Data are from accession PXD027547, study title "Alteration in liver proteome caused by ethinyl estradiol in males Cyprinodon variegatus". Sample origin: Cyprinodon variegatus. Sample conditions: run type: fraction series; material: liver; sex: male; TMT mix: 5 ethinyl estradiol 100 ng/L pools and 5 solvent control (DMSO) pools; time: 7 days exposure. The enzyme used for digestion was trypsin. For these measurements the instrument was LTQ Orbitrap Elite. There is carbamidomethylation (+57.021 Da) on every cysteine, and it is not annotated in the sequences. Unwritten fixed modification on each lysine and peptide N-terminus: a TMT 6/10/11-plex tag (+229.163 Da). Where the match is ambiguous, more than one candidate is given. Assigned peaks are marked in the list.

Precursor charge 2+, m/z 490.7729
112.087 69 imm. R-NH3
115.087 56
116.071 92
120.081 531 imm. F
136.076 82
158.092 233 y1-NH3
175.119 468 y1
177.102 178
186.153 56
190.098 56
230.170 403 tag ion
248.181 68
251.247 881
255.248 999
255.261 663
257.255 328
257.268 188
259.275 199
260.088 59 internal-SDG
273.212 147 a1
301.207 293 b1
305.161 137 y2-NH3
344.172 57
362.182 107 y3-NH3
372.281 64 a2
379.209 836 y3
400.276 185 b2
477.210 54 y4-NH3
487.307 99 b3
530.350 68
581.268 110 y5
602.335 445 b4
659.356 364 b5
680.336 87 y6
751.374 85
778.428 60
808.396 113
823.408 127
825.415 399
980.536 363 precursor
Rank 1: AVSDGFR
How sure: 0.99
Matched intensity: 52%; Cleavages seen: 6 of 6; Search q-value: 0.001